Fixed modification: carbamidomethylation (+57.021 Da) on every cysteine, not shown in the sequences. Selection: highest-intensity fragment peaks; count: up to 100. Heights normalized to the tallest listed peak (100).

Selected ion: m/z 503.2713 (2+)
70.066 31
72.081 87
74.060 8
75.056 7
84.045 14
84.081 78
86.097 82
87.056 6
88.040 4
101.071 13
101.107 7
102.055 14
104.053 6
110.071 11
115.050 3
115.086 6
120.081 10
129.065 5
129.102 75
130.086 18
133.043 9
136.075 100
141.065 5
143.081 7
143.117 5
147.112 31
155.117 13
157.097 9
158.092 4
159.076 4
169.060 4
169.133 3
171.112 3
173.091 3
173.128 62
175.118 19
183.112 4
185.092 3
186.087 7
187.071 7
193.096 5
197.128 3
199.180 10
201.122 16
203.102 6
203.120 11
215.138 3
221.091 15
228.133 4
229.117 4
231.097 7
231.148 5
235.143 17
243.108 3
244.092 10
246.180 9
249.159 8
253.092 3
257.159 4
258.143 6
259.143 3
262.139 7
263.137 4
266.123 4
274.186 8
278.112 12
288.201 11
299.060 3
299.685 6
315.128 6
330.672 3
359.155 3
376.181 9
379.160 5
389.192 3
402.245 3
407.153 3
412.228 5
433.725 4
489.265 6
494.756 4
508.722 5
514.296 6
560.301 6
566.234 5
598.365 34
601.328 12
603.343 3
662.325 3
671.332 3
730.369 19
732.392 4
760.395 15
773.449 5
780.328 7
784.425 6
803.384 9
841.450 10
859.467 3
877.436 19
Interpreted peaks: 175.118 y1 +R | 288.201 y2 +L | 514.296 y4 +PE | 601.328 y5 +S | 730.369 y6 +E | 877.436 y7 +F | 158.092 y1-NH3 | 259.143 b2-NH3 | 101.107 a1 | 494.756 parent-NH3^2 | 70.066 imm. P | 84.045 imm. E-H2O | 84.081 imm. K-NH3 | 86.097 imm. L/I | 102.055 imm. E | 120.081 imm. F
Best match: KFESPELR
Reliability: confident
Not ruled out: none in contention
Calculated mass: 1004.5291 Da; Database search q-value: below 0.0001; Organism: Sparus aurata; Neutral mass: 1004.528 Da; Residues the ladder does not order: P5-E6

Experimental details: Species: Sparus aurata. Experimental condition: material: skin mucus; treatment: hypoxia. Peptides were produced with trypsin as the protease. Instrument = Q Exactive.